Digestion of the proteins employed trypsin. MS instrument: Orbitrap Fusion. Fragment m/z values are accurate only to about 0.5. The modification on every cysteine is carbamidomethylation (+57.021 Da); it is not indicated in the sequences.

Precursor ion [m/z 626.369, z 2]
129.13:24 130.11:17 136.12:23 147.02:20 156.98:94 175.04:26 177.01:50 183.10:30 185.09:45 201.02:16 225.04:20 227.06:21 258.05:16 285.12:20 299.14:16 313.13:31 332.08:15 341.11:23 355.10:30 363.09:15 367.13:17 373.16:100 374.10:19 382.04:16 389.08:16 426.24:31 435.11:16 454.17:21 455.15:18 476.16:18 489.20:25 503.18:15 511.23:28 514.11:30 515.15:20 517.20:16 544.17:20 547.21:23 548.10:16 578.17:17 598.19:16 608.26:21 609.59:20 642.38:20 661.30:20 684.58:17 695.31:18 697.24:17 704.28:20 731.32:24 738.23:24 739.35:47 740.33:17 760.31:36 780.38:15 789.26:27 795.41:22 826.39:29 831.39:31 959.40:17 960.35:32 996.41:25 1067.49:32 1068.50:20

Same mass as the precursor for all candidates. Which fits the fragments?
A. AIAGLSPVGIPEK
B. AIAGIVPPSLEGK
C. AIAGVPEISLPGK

A; AIAGLSPVGIPEK. b and y ions matched in the spectrum: 10 for A, 7 for B and 5 for C.

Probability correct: 99%
Peaks accounted for: y1-H2O (129.13) | y1 (147.02) | a2 (156.98) | b2 (185.09) | y2-H2O (258.05) | a4 (285.12) | b4 (313.13) | y3-H2O (355.10) | y3 (373.16) | y3 isotope (374.10) | b5 (426.24) | y6 (642.38) | y7 (739.35) | y7 isotope (740.33) | y8 (826.39) | y10 (996.41) | y11 (1067.49) | y11 isotope (1068.50)